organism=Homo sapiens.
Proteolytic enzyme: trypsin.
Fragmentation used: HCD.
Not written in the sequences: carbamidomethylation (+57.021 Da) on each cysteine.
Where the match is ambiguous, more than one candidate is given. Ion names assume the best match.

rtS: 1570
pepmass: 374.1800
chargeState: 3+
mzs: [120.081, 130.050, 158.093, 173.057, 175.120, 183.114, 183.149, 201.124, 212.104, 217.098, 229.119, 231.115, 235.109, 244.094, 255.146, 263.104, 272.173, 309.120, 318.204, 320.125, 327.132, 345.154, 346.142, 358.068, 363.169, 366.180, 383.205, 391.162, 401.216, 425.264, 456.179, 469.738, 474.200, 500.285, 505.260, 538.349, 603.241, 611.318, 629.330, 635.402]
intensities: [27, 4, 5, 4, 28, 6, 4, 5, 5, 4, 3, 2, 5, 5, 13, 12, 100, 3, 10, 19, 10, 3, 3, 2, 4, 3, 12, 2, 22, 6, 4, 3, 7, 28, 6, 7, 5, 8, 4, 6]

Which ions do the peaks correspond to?
ion	m/z
y1	175.120
y2	272.173
y3	401.216
y4	500.285
y5	629.330
b2	263.104
b3	320.125
b4	391.162
y1-NH3	158.093
y2-NH3	255.146
y3-H2O	383.205
y5-H2O	611.318
b5-H2O	474.200
b6-H2O	603.241
a2	235.109
a4	363.169
DG internal	173.057
EV-CO internal	201.124
EV internal	229.119
DGA internal	244.094
immonium F	120.081

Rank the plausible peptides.
FDGATEVEPR
Conf.: 0.90
Competing matches: none in contention

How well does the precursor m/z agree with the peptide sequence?
m/z (calc) = 374.1805; error = -1.3 ppm.

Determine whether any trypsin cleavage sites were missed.
There are none.